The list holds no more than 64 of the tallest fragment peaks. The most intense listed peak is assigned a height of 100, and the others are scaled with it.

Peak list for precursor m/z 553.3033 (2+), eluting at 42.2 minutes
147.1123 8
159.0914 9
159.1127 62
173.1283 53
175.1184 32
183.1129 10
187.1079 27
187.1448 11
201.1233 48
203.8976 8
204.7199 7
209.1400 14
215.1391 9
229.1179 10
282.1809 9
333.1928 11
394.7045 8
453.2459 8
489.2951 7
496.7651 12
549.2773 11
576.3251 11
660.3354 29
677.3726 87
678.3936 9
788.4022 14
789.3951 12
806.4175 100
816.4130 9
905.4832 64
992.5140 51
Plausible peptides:
1) LSVETSRWK | 0.99
Modifications: none
Molecular formula: C49H80N14O15
Calculated monoisotopic mass: 1104.5928 Da
Cleavages seen: 8 of 8
From protein: Immunoglobulin heavy constant mu (IGHM, H9GZQ9)
Species: Equus caballus
Neutral mass: 1104.592 Da
Annotated peaks: 806.4175 y6; 677.3726 y5; 905.4832 y7; 159.1127 int. SV-CO; 173.1283 a2; 992.5140 y8; 201.1233 b2; 187.1079 int. SV; 788.4022 y6-H2O; 789.3951 y6-NH3; 496.7651 y8 2+; 576.3251 y4; 333.1928 y2; 183.1129 b2-H2O; 229.1179 int. VE; 282.1809 b3-H2O; 159.0914 Imm-W; 394.7045 y6-H2O 2+; 453.2459 y7 2+; 147.1123 y1; 489.2951 y3

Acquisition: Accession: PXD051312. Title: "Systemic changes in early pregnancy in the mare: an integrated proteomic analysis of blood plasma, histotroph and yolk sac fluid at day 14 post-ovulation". This one is from Equus caballus. Plasma lysed in Na2CO3 with inhibitors, sonicated, urea/thiourea denatured, reduced (DTT), alkylated (iodoacetamide), Lys-C/trypsin digested, lipids precipitated with formic acid, desalted; processed in batches of 12; LC-MS/MS on Orbitrap (Exactive Plus / Exploris 480). For digestion, trypsin was used. Fragmentation by HCD.